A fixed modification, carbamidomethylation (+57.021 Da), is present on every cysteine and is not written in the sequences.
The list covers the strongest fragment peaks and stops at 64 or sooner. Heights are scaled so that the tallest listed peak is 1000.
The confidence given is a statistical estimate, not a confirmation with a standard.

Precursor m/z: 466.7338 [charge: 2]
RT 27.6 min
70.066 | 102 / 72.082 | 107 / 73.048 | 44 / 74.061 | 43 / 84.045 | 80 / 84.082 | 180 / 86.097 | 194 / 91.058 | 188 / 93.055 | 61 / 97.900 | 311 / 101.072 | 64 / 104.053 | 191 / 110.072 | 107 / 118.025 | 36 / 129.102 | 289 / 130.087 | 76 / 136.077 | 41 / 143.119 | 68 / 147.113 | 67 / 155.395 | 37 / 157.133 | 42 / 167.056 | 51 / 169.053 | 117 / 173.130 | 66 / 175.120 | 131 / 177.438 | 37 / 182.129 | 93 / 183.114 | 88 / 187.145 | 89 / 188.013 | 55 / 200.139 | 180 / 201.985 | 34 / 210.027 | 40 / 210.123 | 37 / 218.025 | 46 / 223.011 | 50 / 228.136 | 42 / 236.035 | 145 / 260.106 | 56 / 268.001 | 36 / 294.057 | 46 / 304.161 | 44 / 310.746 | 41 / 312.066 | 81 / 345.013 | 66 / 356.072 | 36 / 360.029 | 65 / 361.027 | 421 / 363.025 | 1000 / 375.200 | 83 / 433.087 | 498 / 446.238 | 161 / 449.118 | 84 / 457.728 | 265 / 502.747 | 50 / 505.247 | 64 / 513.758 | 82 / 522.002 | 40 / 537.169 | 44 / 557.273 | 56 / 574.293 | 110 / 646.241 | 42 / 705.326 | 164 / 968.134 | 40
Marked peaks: 72.08 [Imm-V], 84.05 [Imm-E-H2O], 101.07 [a1], 104.05 [Imm-M], 175.12 [y1], 200.14 [a2], 210.12 [b2-H2O], 228.14 [b2], 304.16 [y2], 375.20 [y3], 446.24 [y4], 457.73 [p-H2O(2+)], 557.27 [y5-NH3], 574.29 [y5], 705.33 [y6]
Peptide call: QVMQAAER
Conf.: very strong
Modified residues: none; Molecular formula: C37H65N13O13S; Monoisotopic mass: 931.4546 Da; Precursor error: -1.6 ppm; Neutral mass: 931.453 Da

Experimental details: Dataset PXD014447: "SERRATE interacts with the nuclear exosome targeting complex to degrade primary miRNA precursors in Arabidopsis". The sample originates from Arabidopsis thaliana. Flowers ground in liquid nitrogen, lysed, anti-GFP or anti-FLAG magnetic microbead IP (μMACS), elution, trypsin digestion; nanoLC-MS/MS on EASY-nanoLC-1000 with Q Exactive Plus; Mascot/Proline, spectral counting. The digestion used trypsin.